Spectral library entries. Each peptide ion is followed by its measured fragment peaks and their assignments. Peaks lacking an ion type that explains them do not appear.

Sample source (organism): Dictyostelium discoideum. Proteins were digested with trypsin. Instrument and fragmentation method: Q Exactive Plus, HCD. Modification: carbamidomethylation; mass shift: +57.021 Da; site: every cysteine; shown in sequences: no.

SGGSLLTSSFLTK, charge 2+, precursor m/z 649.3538
<peaks>
129.103 20% = y1-18
130.086 7% = y1-17
145.061 37% = b2
147.113 21% = y1
173.128 13% = int(SL-28)
184.071 10% = b3-18
201.123 10% = int(SL)
202.083 24% = b3
215.138 8% = int(LT)
230.149 8% = y2-18
248.161 22% = y2
271.104 26% = b4-18
289.115 27% = b4
361.244 10% = y3
374.205 17% = a5
384.189 36% = b5-18
402.199 29% = b5
487.287 8% = a6
497.271 18% = b6-18
515.286 18% = b6
616.332 4% = b7
640.350 23% = precursor-18^2+
682.377 33% = y6
783.424 100% = y7
896.509 76% = y8
1009.593 14% = y9
</peaks>
P(correct): 99%

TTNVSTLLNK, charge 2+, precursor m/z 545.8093
<peaks>
129.103 84% = y1-18
130.086 71% = y1-17
147.113 22% = y1
175.107 59% = a2
185.092 23% = b2-18
186.124 36% = int(NV-28)
203.103 63% = b2
214.119 19% = int(NV)
215.139 6% = int(TL)
216.098 17% = int(TN)
228.134 14% = int(LN)
244.129 15% = y2-17
261.156 38% = y2
284.161 17% = int(STL-18)
299.134 17% = b3-18
302.173 6% = int(STL)
317.145 20% = b3
374.241 23% = y3
388.222 14% = a4
416.215 27% = b4
444.763 10% = y8^2+
487.326 13% = y4
536.805 46% = precursor-18^2+
588.376 13% = y5
675.405 100% = y6
774.475 26% = y7
888.515 92% = y8
</peaks>
P(correct): 99%

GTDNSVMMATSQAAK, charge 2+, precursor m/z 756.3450
<peaks>
129.102 21% = y1-18
130.086 6% = y1-17
147.113 11% = y1
159.077 5% = b2
218.150 9% = y2
230.077 7% = int(DN)
256.091 6% = b3-18
289.187 12% = y3
504.280 11% = y5
557.223 7% = b6-17
574.252 8% = b6
605.323 18% = y6
676.364 37% = y7
687.278 8% = b7-18
747.342 23% = precursor-18^2+
747.843 25% = precursor-17^2+
807.401 43% = y8
938.440 100% = y9
1037.512 22% = y10
1124.551 12% = y11
</peaks>
P(correct): 99%

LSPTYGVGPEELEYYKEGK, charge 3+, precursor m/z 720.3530
<peaks>
129.102 53% = y1-18
136.076 35% = immonium Y
147.113 11% = y1
173.129 24% = a2
201.123 35% = b2
204.135 7% = y2
315.165 6% = y3-18
356.148 6% = int(PEE)
419.193 5% = int(PTYG)
461.272 6% = y4
562.288 5% = b5
624.340 7% = y5
653.651 71% = y17^3+
653.985 100% = y17^3+ isotope
682.664 6% = y18^3+
714.351 6% = precursor-18^3+
787.399 6% = y6
799.392 19% = y14^2+
880.918 9% = y15^2+
931.453 9% = y16^2+
979.971 22% = y17^2+
1029.531 6% = y8
</peaks>
P(correct): 99%